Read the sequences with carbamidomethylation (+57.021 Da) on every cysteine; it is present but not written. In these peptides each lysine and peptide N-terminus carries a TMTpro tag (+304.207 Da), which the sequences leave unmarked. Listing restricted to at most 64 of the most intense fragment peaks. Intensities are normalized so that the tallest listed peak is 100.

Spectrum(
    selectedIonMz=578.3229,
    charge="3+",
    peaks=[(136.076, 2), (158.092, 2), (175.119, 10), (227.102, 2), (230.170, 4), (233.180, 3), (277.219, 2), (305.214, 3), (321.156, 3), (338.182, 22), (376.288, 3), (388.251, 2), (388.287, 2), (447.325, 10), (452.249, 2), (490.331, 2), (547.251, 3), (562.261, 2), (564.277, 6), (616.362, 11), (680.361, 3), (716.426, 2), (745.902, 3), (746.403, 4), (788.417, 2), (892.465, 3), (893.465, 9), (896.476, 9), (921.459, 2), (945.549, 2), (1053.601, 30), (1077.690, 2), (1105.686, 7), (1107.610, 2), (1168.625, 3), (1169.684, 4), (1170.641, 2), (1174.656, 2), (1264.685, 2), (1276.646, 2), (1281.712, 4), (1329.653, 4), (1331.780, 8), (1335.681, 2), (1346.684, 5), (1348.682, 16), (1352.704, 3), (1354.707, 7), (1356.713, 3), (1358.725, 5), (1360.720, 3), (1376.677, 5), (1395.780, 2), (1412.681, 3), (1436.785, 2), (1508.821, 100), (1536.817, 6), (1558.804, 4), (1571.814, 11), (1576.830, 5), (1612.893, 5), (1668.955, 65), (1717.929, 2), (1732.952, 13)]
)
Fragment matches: 136.076 is imm(Y) | 158.092 is y1-NH3 | 175.119 is y1 | 305.214 is cleaved tag | 321.156 is y2-NH3 | 338.182 is y2 | 452.249 is b1 | 547.251 is y4-NH3 | 564.277 is y4 | 616.362 is b3-CH4SO | 680.361 is b3 | 716.426 is internal GKPE | 1053.601 is y6 | 1105.686 is b5-CH4SO | 1168.625 is y7 | 1169.684 is b5 | 1264.685 is y8-NH3 | 1281.712 is y8 | 1331.780 is b7-CH4SO | 1395.780 is b7 | 1732.952 is parent
Peptide call: M[+15.9949]IDGKPEYR
Match probability: 99%
Modified residues: oxidation on M1; Chemical formula: C64[13C]14H127N15[15N]4O22S; Error: -0.4 ppm; Protein match: Mitochondrial 2-oxoglutarate/malate carrier protein (SLC25A11, A0A9F2RBH9); Position in protein: 68-76

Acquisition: The sample comes from Python bivittatus. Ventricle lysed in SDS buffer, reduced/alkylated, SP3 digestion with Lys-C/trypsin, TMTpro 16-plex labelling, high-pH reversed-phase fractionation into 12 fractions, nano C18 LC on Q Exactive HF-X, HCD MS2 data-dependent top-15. Sample details: material: heart ventricle tissue; mixed: pooled feeding timepoints (TMT multiplex). The proteins had been digested by trypsin. Run on Q Exactive HF-X. Fragments with a clear isotope pattern were recalculated as singly charged ions.